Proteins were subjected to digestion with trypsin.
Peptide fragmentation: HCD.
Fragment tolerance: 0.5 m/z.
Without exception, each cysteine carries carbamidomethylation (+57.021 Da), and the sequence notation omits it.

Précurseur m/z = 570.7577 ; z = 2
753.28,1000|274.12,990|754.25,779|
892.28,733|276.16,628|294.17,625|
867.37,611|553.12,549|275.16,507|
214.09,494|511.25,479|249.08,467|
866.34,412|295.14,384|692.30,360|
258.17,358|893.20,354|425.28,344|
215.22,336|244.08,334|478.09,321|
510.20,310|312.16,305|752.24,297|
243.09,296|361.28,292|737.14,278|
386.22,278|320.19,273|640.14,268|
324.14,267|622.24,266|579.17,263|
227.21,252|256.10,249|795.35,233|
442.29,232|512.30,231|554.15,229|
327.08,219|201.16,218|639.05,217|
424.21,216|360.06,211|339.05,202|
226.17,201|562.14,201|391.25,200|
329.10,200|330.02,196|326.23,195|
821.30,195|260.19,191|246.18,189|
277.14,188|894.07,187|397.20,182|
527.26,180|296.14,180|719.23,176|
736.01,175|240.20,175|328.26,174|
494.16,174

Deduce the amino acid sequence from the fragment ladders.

Neutral precursor mass: 1139.501 Da, from m/z 570.7577 at charge 2+.

y series, read from the C-terminus, starting from water plus a proton (19.018):
y2 276.16: +257.14 = a gap that may be A + W, or C(+57.02) + P, or E + K/Q, or R + T (this step gives no order)
y3 391.25: +115.09 = D
y4 478.09: +86.84 = S
y5 579.17: +101.08 = T
y6 692.30: +113.13 = L/I
y7 821.30: +129.00 = E
y8 892.28: +70.98 = A
Gap from the last y ion to MH+: 248.23 = a gap that may be F + T, or M(+15.99) + T (this step gives no order)

The b series goes from the N-terminus, and its starting value is a proton (1.007):
b2 249.08: +248.07 = a gap that may be F + T, or M(+15.99) + T (this step gives no order)
b3 320.19: +71.11 = A

So far the sequence reads (248.07 Da)AELTSD(257.14 Da), with masses in place of the unread parts. I and L are not distinguished.

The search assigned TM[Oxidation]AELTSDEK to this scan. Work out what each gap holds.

The gap of 248.07 is TM[Oxidation], calculated 248.083.
The gap of 257.14 is EK, calculated 257.138.
Its calculated mass is 1139.502 Da, and the precursor gives 1139.501.

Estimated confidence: 99%
Fragment annotation: 892.28 (y8) | 276.16 (y2) | 249.08 (b2) | 692.30 (y6) | 893.20 (y8 iso1) | 478.09 (y4) | 320.19 (b3) | 579.17 (y5) | 391.25 (y3) | 821.30 (y7)